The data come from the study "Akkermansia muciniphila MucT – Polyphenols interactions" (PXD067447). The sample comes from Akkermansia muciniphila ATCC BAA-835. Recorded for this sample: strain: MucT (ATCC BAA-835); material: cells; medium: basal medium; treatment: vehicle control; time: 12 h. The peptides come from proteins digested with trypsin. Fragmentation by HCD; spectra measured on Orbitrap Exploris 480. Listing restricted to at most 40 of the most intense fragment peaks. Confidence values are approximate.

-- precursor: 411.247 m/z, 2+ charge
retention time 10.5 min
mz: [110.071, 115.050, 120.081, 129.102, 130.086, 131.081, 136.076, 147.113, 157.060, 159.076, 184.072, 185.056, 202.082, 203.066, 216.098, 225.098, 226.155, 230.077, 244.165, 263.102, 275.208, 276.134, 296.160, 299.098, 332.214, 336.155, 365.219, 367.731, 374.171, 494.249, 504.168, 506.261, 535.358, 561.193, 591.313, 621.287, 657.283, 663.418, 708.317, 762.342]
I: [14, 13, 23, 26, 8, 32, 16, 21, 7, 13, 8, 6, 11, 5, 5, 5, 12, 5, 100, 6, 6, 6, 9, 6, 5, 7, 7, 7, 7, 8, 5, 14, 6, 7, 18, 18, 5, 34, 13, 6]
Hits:
  SAGAFLKK	99%
Mods: none
Theoretical neutral mass: 820.4807 Da
Explained intensity: 36%
Bond coverage: 6 of 7
Species: Akkermansia muciniphila
Residues the ladder does not order: F5-L6
Fragment annotation: immonium F (120.081), y1-H2O (129.102), y1-NH3 (130.086), a2 (131.081), y1 (147.113), b2 (159.076), b3 (216.098), y2 (275.208), internal GAF (276.134), y6(2+) (332.214), y7(2+) (367.731), y4 (535.358), y6 (663.418)
Apparently also in the isolation window: GGSDFDPK, 2+, precursor 411.68. Ions: b2 (115.050), b3 (202.082), y2 (244.165), y4 (506.261), y5 (621.287), y6 (708.317)